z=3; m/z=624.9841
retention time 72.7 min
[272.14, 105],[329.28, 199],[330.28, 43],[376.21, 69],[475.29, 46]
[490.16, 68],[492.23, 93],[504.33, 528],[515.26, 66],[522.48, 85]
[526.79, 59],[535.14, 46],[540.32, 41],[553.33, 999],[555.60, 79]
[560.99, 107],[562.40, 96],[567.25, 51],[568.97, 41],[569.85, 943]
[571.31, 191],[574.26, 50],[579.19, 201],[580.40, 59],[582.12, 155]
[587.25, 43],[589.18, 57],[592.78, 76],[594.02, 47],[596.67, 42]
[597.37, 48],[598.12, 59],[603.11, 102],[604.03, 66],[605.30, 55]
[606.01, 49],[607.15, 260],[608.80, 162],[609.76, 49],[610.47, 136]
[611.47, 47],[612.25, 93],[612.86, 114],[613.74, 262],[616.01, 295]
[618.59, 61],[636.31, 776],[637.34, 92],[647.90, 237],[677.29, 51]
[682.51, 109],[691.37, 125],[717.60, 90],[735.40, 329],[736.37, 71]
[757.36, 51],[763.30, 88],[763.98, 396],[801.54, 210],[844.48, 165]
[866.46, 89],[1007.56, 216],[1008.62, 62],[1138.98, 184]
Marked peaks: y2 +PR (272.14) | y3 +G (329.28) | y4 +Y (492.23) | y5 +S (579.19) | y6 +G (636.31) | y7 +V (735.40) | y8 +M (866.46) | y9 2+ +Y (515.26) | b5 (844.48) | b6 +Y (1007.56) | b6 2+ (504.33) | b7 2+ +M (569.85) | b9 2+ +VG (647.90) | b10 2+ +S (691.37) | b12 2+ +YG (801.54) | y4-NH3 (475.29) | b7-H2O 2+ (560.99) | b10-H2O 2+ (682.51) | b11-H2O 2+ (763.98) | b8-H2O 2+ or b3-H2O (610.47) | y6 13C (637.34) | y7 13C (736.37) | b6 13C (1008.62)
Top hit: [+229.1629]-IDK[+42.0106]TDYMVGSYGPR
ID confidence: firm
Not ruled out: n/a
Bonds covered: 8 of 13 | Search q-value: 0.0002 | Protein: Rho GDP-dissociation inhibitor 1 (ARHGDIA, P52565) | Position in protein: 139-152 | Observed mass: 1871.930 Da

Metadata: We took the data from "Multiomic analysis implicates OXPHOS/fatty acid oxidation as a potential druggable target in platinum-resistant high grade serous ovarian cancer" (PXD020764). The sample is from Homo sapiens. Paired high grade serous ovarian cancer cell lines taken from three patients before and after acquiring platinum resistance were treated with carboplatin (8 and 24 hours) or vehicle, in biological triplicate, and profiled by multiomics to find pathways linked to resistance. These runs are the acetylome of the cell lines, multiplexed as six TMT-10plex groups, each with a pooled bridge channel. Conditions of this sample: material: cells; health: high grade serous ovarian cancer; extract: acetyl-lysine peptide enrichment (acetylome); multiplexed conditions: cell line pairs (platinum-sensitive and resistant), carboplatin 8 h, 24 h or vehicle, plus bridge channel. Cleaved with trypsin. Instrument used: Orbitrap Fusion. Fragmentation used: CID. MS2 resolution: low (0.5 m/z tolerance).